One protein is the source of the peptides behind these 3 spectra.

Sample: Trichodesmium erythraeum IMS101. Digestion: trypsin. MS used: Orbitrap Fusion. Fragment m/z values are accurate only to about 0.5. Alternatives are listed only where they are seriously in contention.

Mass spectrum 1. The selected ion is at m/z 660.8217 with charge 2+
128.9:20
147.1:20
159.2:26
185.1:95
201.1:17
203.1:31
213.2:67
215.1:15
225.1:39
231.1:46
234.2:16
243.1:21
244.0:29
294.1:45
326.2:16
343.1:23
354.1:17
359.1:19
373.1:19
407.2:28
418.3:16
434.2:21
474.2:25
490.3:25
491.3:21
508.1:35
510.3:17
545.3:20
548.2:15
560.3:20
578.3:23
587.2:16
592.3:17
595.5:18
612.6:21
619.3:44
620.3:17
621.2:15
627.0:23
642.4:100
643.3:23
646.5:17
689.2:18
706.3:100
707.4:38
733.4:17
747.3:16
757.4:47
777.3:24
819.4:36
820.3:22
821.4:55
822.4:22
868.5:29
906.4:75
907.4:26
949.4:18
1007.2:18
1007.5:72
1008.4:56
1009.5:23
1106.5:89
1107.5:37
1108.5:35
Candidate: (+42.01)-VTEQDPTTLM(+15.99)K, 0.99
Fragment matches:
- y1 +K, 147.1
- y2 +M(+15.99), 294.1
- y3 +L, 407.2
- y4 +T, 508.1
- y6 +PT, 706.3
- y7 +D, 821.4
- y8 +Q, 949.4
- b2 +(+42.01)-VT, 243.1
- y5-NH3, 592.3
- b2-H2O, 225.1
- b3-H2O, 354.1
- a2, 215.1
- a5, 587.2
- y6 isotope, 707.4
- y7 isotope, 822.4

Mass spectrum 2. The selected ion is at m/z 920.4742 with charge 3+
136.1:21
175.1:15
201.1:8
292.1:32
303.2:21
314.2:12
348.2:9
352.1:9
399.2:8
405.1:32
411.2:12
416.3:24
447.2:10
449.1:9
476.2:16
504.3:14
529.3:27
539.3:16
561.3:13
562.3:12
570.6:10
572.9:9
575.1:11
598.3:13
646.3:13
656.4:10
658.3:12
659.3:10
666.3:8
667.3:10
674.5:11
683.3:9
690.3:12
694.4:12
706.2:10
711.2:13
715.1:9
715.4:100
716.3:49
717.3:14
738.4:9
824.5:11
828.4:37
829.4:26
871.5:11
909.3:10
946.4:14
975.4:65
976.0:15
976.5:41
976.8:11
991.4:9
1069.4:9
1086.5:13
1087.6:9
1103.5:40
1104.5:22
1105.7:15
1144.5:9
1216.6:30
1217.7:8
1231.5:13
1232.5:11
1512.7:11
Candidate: SGM(+15.99)IVGLGTGSTTAYMIQFLGELLQR, 0.99
Fragment matches:
- y1 +R, 175.1
- y2 +Q, 303.2
- y3 +L, 416.3
- y4 +L, 529.3
- y5 +E, 658.3
- y6 +G, 715.4
- y7 +L, 828.4
- y8 +F, 975.4
- y9 +Q, 1103.5
- y10 +I, 1216.6
- b3 +SGM(+15.99), 292.1
- b4 +I, 405.1
- b5 +V, 504.3
- b6 +G, 561.3
- b12++, 539.3
- y3-NH3, 399.2
- y9-NH3, 1086.5
- a5, 476.2
- a7, 646.3
- y11++ or b7, 674.5
- immonium Y, 136.1
- y6 isotope, 716.3
- y9-NH3 isotope, 1087.6
- y9 isotope, 1104.5
- y10 isotope, 1217.7

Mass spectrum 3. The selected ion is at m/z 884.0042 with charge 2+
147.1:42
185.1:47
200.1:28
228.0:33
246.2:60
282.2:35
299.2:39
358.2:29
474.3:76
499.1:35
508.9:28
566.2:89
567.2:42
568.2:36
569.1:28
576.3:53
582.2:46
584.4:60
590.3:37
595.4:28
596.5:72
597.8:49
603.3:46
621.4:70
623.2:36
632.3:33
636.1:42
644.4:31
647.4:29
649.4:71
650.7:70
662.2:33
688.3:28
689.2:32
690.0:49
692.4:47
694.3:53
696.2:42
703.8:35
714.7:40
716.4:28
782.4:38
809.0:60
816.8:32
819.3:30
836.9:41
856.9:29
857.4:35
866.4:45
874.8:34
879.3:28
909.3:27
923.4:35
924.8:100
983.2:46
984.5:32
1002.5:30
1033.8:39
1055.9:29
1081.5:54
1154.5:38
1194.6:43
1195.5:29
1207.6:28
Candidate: KAGPIVTDQGNLVIDVK, 0.99
Fragment matches:
- y1 +K, 147.1
- y2 +V, 246.2
- y4 +ID, 474.3
- y8, 857.4
- b2 +KA, 200.1
- b6, 566.2
- b8 +TD, 782.4
- b11 +QGN, 1081.5
- b12 +L, 1194.6
- b13++ +V, 647.4
- y2-H2O, 228.0
- b7-H2O, 649.4
- precursor-H2O++, 874.8
- b6 isotope, 567.2
- b12 isotope, 1195.5

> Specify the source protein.
Ribose-5-phosphate isomerase A (rpiA, Q111U2).

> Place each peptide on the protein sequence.
VTEQDPTTLMK (2-12), SGMIVGLGTGSTTAYMIQFLGELLQR (25-50), KAGPIVTDQGNLVIDVK (172-188).

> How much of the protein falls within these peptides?
54 of 237 residues, which is 23%.